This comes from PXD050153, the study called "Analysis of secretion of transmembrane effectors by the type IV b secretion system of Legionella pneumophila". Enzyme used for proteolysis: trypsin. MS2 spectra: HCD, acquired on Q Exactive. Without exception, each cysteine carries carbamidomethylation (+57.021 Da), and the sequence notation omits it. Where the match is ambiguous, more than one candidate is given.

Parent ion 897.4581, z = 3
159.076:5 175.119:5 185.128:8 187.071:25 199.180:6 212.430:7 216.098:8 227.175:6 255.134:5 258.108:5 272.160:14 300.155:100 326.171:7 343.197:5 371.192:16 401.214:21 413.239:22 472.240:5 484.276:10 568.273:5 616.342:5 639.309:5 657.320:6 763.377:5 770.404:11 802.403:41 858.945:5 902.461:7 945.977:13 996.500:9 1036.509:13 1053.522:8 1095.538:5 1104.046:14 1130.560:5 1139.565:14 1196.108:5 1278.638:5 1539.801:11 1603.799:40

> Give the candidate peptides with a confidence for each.
DAIIATNTSSIPLDEISSVM[+15.9949]SKPER - 0.99

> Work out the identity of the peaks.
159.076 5 a2
175.119 5 y1
185.128 8 int. AI
187.071 25 b2
199.180 6 int. II-28
212.430 7 ?
216.098 8 int. TN
227.175 6 int. II
255.134 5 ?
258.108 5 ?
272.160 14 a3
300.155 100 b3
326.171 7 int. PLD
343.197 5 ?
371.192 16 ?
401.214 21 y3
413.239 22 b4
472.240 5 ?
484.276 10 b5
568.273 5 ?
616.342 5 y5
639.309 5 ?
657.320 6 ?
763.377 5 y6
770.404 11 y14-64^2+
802.403 41 y14^2+
858.945 5 y15^2+
902.461 7 y16^2+
945.977 13 y17^2+
996.500 9 y18^2+
1036.509 13 y9
1053.522 8 y19^2+
1095.538 5 y20-17^2+
1104.046 14 y20^2+
1130.560 5 y21-18^2+
1139.565 14 y21^2+
1196.108 5 y22^2+
1278.638 5 y11
1539.801 11 y14-64
1603.799 40 y14

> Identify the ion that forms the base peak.
The ion b3 accounts for m/z 300.155: the first 3 residues (DAI), charge 1+.

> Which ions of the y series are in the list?
y1, y3, y5, y6, y9, y11, y14, y15, y16, y17, y18, y19, y20, y21 and y22.

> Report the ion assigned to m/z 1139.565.
That peak, m/z 1139.565, is y21^2+: the last 21 residues (ATNTSSIPLDEISSVMSKPER), charge 2+.